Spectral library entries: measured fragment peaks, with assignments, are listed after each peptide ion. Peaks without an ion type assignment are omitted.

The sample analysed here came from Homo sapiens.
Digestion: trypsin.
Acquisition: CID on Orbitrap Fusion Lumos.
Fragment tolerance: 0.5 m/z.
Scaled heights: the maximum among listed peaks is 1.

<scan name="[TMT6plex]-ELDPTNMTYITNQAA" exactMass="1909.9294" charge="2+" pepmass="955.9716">
<peak_mz>403.24 472.31 487.29 504.28 587.38 600.37 617.33 780.43 785.55 899.55 1030.56 1126.59 1131.67 1294.72 1324.68 1407.74 1408.57 1439.70 1508.77 1622.86</peak_mz>
<RelativeIntensity>0.056 0.065 0.034 0.205 0.263 0.035 0.245 0.199 0.076 0.094 0.228 0.052 0.331 0.743 0.211 1.000 0.076 0.057 0.242 0.134</RelativeIntensity>
<ann>"y4" "b2" "y5-NH3" "y5" "b3" "y6-NH3" "y6" "y7" "b5" "b6" "b7" "y10" "b8" "b9" "y12" "b10" "b10 isotope" "y13" "b11" "b12"</ann>
</scan>
Posterior probability: 0.99